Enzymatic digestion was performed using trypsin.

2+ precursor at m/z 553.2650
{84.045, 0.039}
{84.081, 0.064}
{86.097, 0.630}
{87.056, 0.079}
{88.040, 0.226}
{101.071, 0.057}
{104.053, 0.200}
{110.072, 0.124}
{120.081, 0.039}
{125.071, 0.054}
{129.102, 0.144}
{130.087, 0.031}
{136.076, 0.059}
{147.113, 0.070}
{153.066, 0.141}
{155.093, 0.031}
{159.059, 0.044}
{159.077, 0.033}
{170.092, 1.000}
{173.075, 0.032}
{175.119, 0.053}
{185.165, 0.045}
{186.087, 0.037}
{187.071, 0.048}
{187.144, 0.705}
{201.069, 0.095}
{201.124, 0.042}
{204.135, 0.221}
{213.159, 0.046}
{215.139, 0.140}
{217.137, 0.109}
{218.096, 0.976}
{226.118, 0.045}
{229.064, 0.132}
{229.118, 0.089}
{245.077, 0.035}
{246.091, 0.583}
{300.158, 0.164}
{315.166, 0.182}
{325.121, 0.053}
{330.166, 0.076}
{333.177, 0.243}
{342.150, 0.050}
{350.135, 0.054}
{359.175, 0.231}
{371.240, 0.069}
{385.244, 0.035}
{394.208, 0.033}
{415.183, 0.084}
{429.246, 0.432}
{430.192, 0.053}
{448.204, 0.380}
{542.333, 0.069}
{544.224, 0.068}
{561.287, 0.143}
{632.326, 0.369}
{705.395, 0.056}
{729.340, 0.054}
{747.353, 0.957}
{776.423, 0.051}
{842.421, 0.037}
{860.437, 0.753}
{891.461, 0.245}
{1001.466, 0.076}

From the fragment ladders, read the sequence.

With m/z 553.2650 and charge 2+, the precursor has a neutral mass of 1104.515 Da.

y series, read from the C-terminus, starting from water plus a proton (19.018):
y1 147.113: +128.095 = K
y2 204.135: +57.022 = G
y3 333.177: +129.042 = E
y4 448.204: +115.027 = D
y5 561.287: +113.083 = L/I
y6 632.326: +71.039 = A
y7 747.353: +115.027 = D
y8 860.437: +113.084 = L/I
Difference between MH+ and the last y ion: 245.09 = a gap (could be M + N, in either order)

b series, N-terminal end first, starting from the mass of a proton (1.007):
b2 246.091: +245.084 = a gap (could be M + N, in either order)
b3 359.175: +113.084 = L/I

Combined: (245.084 Da)LDALDEGK. These steps give only the mass of each gap. Mass does not tell L from I, so L stands for either.

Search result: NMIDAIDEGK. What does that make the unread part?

NM accounts for the 245.084 gap (calc. 245.083).
The whole peptide comes to 1104.512 Da, against 1104.515 measured.

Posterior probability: 99%
Peak assignments:
84.045 → imm. E-18
84.081 → imm. K-17
86.097 → imm. L/I
87.056 → a(1)
88.040 → imm. D
104.053 → imm. M
129.102 → y(1)-18
130.087 → y(1)-17
147.113 → y(1)
159.077 → internal DA-28
187.071 → internal DA
201.124 → internal ID-28
204.135 → y(2)
218.096 → a(2)
229.064 → b(2)-17
229.118 → internal ID
245.077 → internal DE
246.091 → b(2)
300.158 → internal IDA
315.166 → y(3)-18
333.177 → y(3)
342.150 → b(3)-17
359.175 → b(3)
415.183 → internal DAID
430.192 → y(4)-18
448.204 → y(4)
561.287 → y(5)
632.326 → y(6)
729.340 → y(7)-18
747.353 → y(7)
842.421 → y(8)-18
860.437 → y(8)
Another precursor seems to contribute: TIDAYLPQGK, 2+, precursor 553.30. Ions: b(2) 215.139, b(3) 330.166, y(4) 429.246, y(5) 542.333, y(6) 705.395, y(8) 891.461